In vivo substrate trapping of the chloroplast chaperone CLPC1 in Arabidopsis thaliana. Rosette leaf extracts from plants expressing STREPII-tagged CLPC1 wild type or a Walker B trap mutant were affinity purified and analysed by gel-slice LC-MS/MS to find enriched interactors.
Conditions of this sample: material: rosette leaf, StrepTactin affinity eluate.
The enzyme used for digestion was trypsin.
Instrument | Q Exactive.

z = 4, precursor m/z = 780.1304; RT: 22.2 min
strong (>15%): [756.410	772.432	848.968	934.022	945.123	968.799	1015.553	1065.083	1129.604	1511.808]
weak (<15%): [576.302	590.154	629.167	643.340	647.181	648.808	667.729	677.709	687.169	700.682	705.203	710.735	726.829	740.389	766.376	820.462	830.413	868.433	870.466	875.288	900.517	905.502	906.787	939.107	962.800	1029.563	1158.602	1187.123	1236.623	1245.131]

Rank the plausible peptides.
NVADDDDDEVYGLGKPQKEEKPVDAATAK (very strong, 99%)

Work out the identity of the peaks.
y6 = 576.302, y8 = 772.432, y9 = 900.517, y10 = 1029.563, y11 = 1158.602, y14 = 1511.808, y14²⁺ = 756.410, y15²⁺ = 820.462, y16²⁺ = 848.968, y17²⁺ = 905.502, y18²⁺ = 934.022, y19²⁺ = 1015.553, y20²⁺ = 1065.083, y21²⁺ = 1129.604, y22²⁺ = 1187.123, y24³⁺ = 868.433, y25³⁺ = 906.787, y26³⁺ = 945.123, y27³⁺ = 968.799